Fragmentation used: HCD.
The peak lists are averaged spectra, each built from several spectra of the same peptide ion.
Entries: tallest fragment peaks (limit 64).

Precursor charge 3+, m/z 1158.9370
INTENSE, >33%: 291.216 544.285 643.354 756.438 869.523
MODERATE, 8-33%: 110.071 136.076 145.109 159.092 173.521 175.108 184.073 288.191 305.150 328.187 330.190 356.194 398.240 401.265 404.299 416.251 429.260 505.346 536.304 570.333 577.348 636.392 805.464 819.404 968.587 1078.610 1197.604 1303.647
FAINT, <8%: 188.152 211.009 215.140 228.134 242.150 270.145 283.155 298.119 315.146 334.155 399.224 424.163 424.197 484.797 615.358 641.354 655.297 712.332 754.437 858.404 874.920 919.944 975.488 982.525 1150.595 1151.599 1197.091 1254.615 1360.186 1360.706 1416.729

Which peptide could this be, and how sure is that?
(+144.10)-ANVDVIIVNGAISDIAQHFC(+57.02)DTNNIMTLK(+144.10) (confidence 99%)

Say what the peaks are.
291.216 y1, 404.299 y2, 505.346 y3, 636.392 y4, 1078.610 y8, 819.404 y12 2+, 975.488 y15 2+, 1197.091 y20 2+, 1303.647 y22 2+, 1360.186 y23 2+, 1416.729 y24 2+, 330.190 b2, 429.260 b3, 544.285 b4, 643.354 b5, 756.438 b6, 869.523 b7, 968.587 b8, 874.920 y13-NH3 2+, 188.152 a1, 401.265 a3, 615.358 a5, 215.140 int(TL), 228.134 int(NI), 242.150 int(GAI), 328.187 int(DVI), 356.194 int(NGAI), 110.071 Imm-H, 145.109 tag ion, 1197.604 y20 2+ isotope, 1360.706 y23 2+ isotope